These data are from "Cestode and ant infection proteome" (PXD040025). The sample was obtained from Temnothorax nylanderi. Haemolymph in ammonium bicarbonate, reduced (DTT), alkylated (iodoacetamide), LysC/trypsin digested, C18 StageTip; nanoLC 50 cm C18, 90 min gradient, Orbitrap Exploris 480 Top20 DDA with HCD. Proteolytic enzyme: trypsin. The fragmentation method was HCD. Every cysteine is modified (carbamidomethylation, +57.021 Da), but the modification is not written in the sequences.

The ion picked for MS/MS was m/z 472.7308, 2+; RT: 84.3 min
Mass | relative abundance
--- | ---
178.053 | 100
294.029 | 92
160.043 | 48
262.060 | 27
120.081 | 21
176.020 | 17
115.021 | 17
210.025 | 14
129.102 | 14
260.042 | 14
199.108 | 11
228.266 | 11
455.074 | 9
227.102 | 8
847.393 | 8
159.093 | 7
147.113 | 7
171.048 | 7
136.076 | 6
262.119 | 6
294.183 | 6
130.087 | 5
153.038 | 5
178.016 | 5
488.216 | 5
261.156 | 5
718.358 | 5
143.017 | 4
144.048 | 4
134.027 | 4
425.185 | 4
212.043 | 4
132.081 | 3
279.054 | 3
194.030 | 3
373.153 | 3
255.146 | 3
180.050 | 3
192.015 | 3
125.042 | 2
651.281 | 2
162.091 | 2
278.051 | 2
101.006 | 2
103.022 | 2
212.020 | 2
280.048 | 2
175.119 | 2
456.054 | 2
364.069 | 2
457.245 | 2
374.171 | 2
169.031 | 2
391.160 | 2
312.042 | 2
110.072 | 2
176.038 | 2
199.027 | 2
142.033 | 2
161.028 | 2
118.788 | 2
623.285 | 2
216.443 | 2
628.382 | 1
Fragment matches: y(1) +K = 147.113, y(2) +F = 294.183, y(3) +Y = 457.245, y(5) +FN = 718.358, y(6) +E = 847.393, b(2) +PE = 227.102, b(3) +F = 374.171, b(4) +N = 488.216, b(5) +Y = 651.281, y(1)-H2O = 129.102, y(1)-NH3 = 130.087, a(2) = 199.108, a(5) = 623.285, imm F = 120.081, imm Y = 136.076
Proposed peptide: PEFNYFK
Posterior probability: 85%
Modified residues: none | Monoisotopic mass: 943.4440 Da | Error: +3.3 ppm | Share of listed intensity explained: 18% | Bond coverage: 6 of 6 | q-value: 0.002 | Peptide ends: one end was not made by the enzyme | Residues the ladder does not order: none